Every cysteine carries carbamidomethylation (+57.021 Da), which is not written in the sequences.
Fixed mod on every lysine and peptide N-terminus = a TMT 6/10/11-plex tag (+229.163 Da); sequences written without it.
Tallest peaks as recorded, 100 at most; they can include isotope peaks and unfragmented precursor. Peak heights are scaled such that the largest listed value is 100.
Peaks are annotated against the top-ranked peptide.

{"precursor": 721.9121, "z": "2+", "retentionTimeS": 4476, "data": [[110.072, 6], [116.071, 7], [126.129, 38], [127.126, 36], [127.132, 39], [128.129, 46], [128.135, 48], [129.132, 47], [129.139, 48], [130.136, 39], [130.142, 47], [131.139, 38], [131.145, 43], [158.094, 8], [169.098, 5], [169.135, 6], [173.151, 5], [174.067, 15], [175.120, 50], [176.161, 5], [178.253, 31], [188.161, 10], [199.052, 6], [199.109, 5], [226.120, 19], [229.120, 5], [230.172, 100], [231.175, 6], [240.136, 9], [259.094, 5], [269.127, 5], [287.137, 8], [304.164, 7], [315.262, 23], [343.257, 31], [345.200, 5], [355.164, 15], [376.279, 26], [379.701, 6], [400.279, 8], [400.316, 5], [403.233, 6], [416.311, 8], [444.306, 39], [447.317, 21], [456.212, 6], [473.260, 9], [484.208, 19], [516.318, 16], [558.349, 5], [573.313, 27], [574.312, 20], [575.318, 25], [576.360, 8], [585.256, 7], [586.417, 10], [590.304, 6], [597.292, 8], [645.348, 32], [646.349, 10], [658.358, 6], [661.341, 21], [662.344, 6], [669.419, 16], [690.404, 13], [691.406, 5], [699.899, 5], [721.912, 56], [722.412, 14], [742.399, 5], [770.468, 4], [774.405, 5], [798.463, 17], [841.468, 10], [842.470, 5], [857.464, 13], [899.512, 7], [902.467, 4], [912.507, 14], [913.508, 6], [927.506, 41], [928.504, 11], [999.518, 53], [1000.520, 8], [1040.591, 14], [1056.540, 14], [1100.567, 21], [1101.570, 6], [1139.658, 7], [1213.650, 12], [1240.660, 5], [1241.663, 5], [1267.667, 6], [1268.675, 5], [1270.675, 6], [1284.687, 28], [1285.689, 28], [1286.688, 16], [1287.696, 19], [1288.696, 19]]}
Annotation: 175.120 [y1] | 304.164 [y2] | 403.233 [y3] | 516.318 [y4] | 774.405 [y6] | 902.467 [y7] | 999.518 [y8] | 1100.567 [y9] | 343.257 [b1] | 444.306 [b2] | 669.419 [b4] | 798.463 [b5] | 927.506 [b6] | 1040.591 [b7] | 1139.658 [b8] | 158.094 [y1-NH3] | 287.137 [y2-NH3] | 315.262 [a1] | 416.311 [a2] | 770.468 [a5] | 899.512 [a6] | 721.912 [p^2] | 355.164 [int(PQE)] | 456.212 [int(TPQE)] | 484.208 [int(PQEE)] | 597.292 [int(PQEEI)] | 230.172 [cleaved tag] | 126.129 [reporter] | 127.126 [reporter] | 127.132 [reporter] | 128.129 [reporter] | 128.135 [reporter] | 129.132 [reporter] | 129.139 [reporter] | 130.136 [reporter] | 130.142 [reporter] | 131.139 [reporter] | 131.145 [reporter] | 231.175 [cleaved tag 13C] | 722.412 [p^2 13C] | 928.504 [b6 13C] | 1000.520 [y8 13C] | 1101.570 [y9 13C]
Possible peptides:
1. LTPQEEIVER 0.99
Formula: C60[13C]4H108N15[15N]O21; Precursor mass error: +8.1 ppm; Intensity explained: 63%; Cleavages seen: 9 of 9; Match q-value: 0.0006; Source protein: Rqc2 homolog RqcH (rqcH, B8FSE3); Organism: Desulfitobacterium hafniense; Observed mass: 1441.810 Da; Residues whose order the peaks leave open: none

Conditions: The biological source of the sample is Desulfitobacterium hafniense DCB-2. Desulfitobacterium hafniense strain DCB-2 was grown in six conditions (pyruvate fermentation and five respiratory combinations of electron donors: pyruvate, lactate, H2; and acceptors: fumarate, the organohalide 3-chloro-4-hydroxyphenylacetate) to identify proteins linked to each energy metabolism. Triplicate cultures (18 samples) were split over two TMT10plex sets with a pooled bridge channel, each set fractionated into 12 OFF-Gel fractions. Recorded for this sample: strain: DCB-2; material: cells; extract: OFF-Gel peptide fraction; fraction: 01. Protease used: trypsin. The instrument was Orbitrap Fusion Lumos, and the fragmentation method was HCD.